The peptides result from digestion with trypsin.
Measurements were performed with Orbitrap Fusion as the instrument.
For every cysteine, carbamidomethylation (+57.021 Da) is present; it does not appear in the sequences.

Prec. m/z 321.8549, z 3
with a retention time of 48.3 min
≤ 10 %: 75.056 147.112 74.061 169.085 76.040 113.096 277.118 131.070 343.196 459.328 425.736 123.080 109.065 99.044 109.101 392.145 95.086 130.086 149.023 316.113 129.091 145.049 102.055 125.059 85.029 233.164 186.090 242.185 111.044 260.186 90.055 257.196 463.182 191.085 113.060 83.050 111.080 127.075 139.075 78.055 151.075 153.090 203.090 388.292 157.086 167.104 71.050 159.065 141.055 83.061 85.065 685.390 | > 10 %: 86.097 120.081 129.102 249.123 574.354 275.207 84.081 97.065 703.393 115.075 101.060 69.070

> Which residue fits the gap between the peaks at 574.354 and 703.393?
Delta = 129.039; match: glutamate (E) (residue mass 129.043).

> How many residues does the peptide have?
Residue count: 8.

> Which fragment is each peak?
{"74.061": "y1++", "84.081": "immonium K-NH3", "86.097": "immonium L/I", "102.055": "immonium E", "120.081": "immonium F", "129.102": "y1-H2O", "130.086": "y1-NH3", "147.112": "y1", "233.164": "a2", "242.185": "int(IK)", "249.123": "int(FE-CO)", "257.196": "y2-H2O", "275.207": "y2", "277.118": "int(FE)", "316.113": "int(EDA)", "343.196": "y6-H2O++", "388.292": "y3", "392.145": "int(FED)", "425.736": "y7++", "459.328": "y4", "463.182": "int(FEDA)", "574.354": "y5", "685.390": "y6-H2O", "703.393": "y6"}

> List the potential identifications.
IFEDAIKK
ID confidence: 99%

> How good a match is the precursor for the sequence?
Error in ppm: -0.8 (calculated m/z 321.8552).